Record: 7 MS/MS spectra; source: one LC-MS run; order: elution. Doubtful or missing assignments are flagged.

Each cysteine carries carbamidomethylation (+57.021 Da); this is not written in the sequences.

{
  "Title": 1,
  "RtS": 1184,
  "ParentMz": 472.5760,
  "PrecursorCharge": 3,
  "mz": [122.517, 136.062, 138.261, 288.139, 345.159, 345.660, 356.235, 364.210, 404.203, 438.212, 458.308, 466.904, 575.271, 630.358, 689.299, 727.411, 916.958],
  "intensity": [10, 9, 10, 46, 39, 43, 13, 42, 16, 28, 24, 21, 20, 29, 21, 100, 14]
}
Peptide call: HNSVHNPGDIGIR
Confidence in the match: strong, 90%
Calculated mass: 1414.7066 Da; Source protein: Uncharacterized protein (FEAC_14830, A0A0D8FU88); Termini: one end was not made by the enzyme
Assignments: 458.308 is y4, 630.358 is y6, 727.411 is y7, 364.210 is y7(2+), 438.212 is b4, 575.271 is b5, 288.139 is b5(2+), 345.159 is b6(2+), 466.904 is precursor-NH3(3+)

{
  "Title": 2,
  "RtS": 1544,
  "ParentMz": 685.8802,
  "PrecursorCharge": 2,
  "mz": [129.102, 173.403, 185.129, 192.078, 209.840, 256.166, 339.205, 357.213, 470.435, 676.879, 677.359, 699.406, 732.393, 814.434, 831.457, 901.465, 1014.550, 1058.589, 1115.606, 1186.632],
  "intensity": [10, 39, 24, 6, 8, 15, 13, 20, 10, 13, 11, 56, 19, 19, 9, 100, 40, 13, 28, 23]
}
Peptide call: IAATLSDPTSPVAK
Confidence in the match: strong, 90%
Calculated mass: 1369.7453 Da; Source protein: DUF929 domain-containing protein (FEAC_12650, A0A0D8FV04); Termini: one end was not made by the enzyme
Assignments: 699.406 is y7, 814.434 is y8, 901.465 is y9, 1014.550 is y10, 1115.606 is y11, 1186.632 is y12, 185.129 is b2, 256.166 is b3, 357.213 is b4, 129.102 is y1-H2O, 339.205 is b4-H2O, 676.879 is precursor-H2O(2+)

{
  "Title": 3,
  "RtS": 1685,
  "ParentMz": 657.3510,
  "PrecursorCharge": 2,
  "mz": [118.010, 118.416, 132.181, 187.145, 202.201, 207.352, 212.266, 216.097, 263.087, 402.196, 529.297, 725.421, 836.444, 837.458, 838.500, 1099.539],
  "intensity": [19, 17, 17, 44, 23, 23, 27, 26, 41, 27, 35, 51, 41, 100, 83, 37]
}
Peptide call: TLGKEPVIVNDE
Confidence in the match: strong, 90%
Calculated mass: 1312.6874 Da; Source protein: 3-hydroxybutyryl-CoA dehydrogenase (fadB22, A0A0D8FUY7); Termini: one end was not made by the enzyme
Assignments: 263.087 is y2, 529.297 is b5, 725.421 is b7, 838.500 is b8, 187.145 is a2

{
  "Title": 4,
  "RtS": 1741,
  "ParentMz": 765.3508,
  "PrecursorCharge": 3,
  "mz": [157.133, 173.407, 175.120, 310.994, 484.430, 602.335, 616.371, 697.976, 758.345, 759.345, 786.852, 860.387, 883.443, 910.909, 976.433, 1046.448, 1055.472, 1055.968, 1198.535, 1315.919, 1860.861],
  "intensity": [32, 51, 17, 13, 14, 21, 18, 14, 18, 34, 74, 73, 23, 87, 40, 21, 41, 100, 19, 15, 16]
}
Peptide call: ALGTMTFGSETDEAGSHAQLDR
Confidence in the match: strong, 90%
Calculated mass: 2293.0281 Da; Source protein: L-glyceraldehyde 3-phosphate reductase (gpr4, A0A0D8FRD9); Termini: one end was not made by the enzyme
Assignments: 175.120 is y1, 602.335 is y5, 883.443 is y8, 758.345 is y14(2+), 786.852 is y15(2+), 860.387 is y16(2+), 910.909 is y17(2+), 976.433 is y18(2+), 1055.472 is y20(2+), 157.133 is a2, 759.345 is precursor-H2O(3+), 1055.968 is y20(2+) iso1

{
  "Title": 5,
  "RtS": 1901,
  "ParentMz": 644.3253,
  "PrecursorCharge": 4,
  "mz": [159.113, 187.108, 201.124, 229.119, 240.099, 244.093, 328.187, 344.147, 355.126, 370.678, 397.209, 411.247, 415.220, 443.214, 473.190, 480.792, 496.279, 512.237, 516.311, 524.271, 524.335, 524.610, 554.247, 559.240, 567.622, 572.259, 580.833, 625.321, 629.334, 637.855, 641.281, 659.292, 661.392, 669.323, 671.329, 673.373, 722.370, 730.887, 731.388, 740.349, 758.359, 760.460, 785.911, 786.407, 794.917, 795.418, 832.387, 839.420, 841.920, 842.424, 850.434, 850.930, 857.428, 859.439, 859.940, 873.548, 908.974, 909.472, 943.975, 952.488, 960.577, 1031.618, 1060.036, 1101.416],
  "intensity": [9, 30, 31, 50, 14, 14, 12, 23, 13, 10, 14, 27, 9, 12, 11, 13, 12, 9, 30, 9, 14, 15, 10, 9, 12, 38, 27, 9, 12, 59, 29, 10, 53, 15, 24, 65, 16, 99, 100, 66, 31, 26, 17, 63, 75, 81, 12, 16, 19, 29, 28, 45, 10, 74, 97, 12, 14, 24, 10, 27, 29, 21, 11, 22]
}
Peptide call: VEVEDVSVQ[+0.9840]QDANEASLVHIHVR
Confidence in the match: moderate, 70%
Close rivals: VEVEDVSVQQ[+0.9840]DANEASLVHIHVR - very weak, 30%
Source protein: 25-like lysozyme (FEAC_09180, A0A0D8FVT8)
Assignments for the first candidate: 411.247 is y3, 524.335 is y4, 661.392 is y5, 760.460 is y6, 873.548 is y7, 960.577 is y8, 480.792 is y8(2+), 1031.618 is y9, 516.311 is y9(2+), 580.833 is y10(2+), 637.855 is y11(2+), 673.373 is y12(2+), 730.887 is y13(2+), 794.917 is y14(2+), 859.439 is y15(2+), 908.974 is y16(2+), 952.488 is y17(2+), 229.119 is b2, 328.187 is b3, 572.259 is b5, 671.329 is b6, 758.359 is b7, 857.428 is b8, 722.370 is y13-NH3(2+), 785.911 is y14-H2O(2+), 786.407 is y14-NH3(2+), 850.434 is y15-H2O(2+), 850.930 is y15-NH3(2+), 943.975 is y17-NH3(2+), 554.247 is b5-H2O, 740.349 is b7-H2O, 839.420 is b8-H2O, 201.124 is a2, 159.113 is int(VS-CO), 187.108 is int(VS), 244.093 is int(QD), 344.147 is int(VED), 415.220 is int(VSVQ[+0.9840]), 443.214 is int(VEDV), 473.190 is int(EVED), 731.388 is y13(2+) iso1, 795.418 is y14(2+) iso1, 859.940 is y15(2+) iso1, 909.472 is y16(2+) iso1

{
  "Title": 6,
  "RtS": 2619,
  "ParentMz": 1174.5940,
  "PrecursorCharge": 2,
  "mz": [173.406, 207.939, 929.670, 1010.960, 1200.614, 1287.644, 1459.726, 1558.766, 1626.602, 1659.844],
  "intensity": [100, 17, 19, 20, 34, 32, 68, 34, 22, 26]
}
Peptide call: ASTISTGATVATSSSSGYGTILTSK
Confidence in the match: weak, 60%
Assignments: 1200.614 is y12, 1287.644 is y13, 1459.726 is y15, 1659.844 is y17

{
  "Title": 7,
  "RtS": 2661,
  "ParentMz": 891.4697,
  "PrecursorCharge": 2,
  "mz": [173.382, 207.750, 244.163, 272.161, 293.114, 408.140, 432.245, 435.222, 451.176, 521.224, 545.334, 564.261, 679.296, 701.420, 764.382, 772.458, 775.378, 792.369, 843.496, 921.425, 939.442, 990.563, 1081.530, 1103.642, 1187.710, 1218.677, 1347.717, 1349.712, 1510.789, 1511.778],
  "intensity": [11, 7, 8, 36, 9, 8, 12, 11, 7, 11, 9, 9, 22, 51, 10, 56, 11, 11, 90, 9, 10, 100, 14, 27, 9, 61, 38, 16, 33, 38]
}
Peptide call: TGIYEDLFAAGVIDAVK
Confidence in the match: very strong, 99%
Calculated mass: 1780.9247 Da; Source protein: Chaperonin GroEL (groL2, A0A0D8FWT3); Termini: one end was not made by the enzyme
Assignments: 432.245 is y4, 545.334 is y5, 701.420 is y7, 772.458 is y8, 843.496 is y9, 990.563 is y10, 1103.642 is y11, 1218.677 is y12, 1347.717 is y13, 1510.789 is y14, 272.161 is b3, 435.222 is b4, 564.261 is b5, 679.296 is b6, 792.369 is b7, 939.442 is b8, 1081.530 is b10, 921.425 is b8-H2O, 244.163 is a3, 764.382 is a7, 293.114 is int(YE), 408.140 is int(YED), 521.224 is int(IYED)

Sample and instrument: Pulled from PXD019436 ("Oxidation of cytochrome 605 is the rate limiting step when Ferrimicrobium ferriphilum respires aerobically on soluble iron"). Organism: Ferrimicrobium acidiphilum DSM 19497. The sample: strain: DSM 19497; material: cells. The peptides result from digestion with trypsin. Instrument and fragmentation method: Orbitrap Fusion, HCD.